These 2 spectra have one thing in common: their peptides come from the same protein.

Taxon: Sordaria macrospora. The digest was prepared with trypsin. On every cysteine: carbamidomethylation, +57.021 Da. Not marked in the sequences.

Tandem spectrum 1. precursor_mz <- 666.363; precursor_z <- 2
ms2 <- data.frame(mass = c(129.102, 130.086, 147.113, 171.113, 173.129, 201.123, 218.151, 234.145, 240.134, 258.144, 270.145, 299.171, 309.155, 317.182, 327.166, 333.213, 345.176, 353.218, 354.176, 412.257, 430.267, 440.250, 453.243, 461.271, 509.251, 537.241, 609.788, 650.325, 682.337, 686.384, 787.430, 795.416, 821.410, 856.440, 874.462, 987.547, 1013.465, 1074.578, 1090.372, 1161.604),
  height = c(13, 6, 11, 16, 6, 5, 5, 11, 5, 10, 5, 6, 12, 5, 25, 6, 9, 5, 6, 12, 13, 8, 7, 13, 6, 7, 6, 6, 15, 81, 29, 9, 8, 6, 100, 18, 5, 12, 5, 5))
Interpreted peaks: 147.113 y1 +K, 234.145 y2 +S, 333.213 y3 +V, 461.271 y5 +GA, 686.384 y7 +PQ, 787.430 y8 +T, 874.462 y9 +S, 987.547 y10 +I, 1074.578 y11 +S, 1161.604 y12 +S, 171.113 b2 +LG, 258.144 b3 +S, 345.176 b4 +S, 129.102 y1-H2O, 130.086 y1-NH3, 240.134 b3-H2O, 327.166 b4-H2O, 440.250 b5-H2O, 317.182 a4, 173.129 internal-SI-CO, 201.123 internal-SI, 354.176 internal-PQGA, 453.243 internal-PQGAV
Best candidate: LGSSISTPQGAVSK (high)

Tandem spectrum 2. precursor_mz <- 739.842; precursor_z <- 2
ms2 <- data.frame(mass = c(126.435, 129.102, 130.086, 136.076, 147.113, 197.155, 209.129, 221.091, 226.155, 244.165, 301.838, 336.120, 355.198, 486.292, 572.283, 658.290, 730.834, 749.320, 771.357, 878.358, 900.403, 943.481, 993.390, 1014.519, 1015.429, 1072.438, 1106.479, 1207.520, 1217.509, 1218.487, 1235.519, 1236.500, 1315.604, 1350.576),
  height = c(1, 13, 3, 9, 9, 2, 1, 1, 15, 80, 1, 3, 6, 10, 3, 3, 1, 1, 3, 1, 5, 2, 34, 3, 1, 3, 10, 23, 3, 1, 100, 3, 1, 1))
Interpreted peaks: 147.113 y1 +K, 244.165 y2 +P, 486.292 y4 +LE, 943.481 y8, 1014.519 y9 +A, 572.283 y10++ +E, 1315.604 y12 +GD, 221.091 b2 +YG, 336.120 b3 +D, 749.320 b7, 878.358 b8 +E, 993.390 b9 +D, 1106.479 b10 +L, 1235.519 b11 +E, 129.102 y1-H2O, 130.086 y1-NH3, 226.155 y2-H2O, 355.198 y3-H2O, 1217.509 b11-H2O, 1218.487 b11-NH3, 1207.520 a11, 730.834 parent-H2O++, 136.076 immonium Y
Best candidate: YGDEAGREDLEPK (high)

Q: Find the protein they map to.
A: Uncharacterized protein (SMACR_04870, A0A8S8ZZJ3).

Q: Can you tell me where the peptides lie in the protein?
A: LGSSISTPQGAVSK (661-674), YGDEAGREDLEPK (999-1011).

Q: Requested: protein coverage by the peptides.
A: Of the 1097 residues in the protein, the peptides cover 27, or 2%.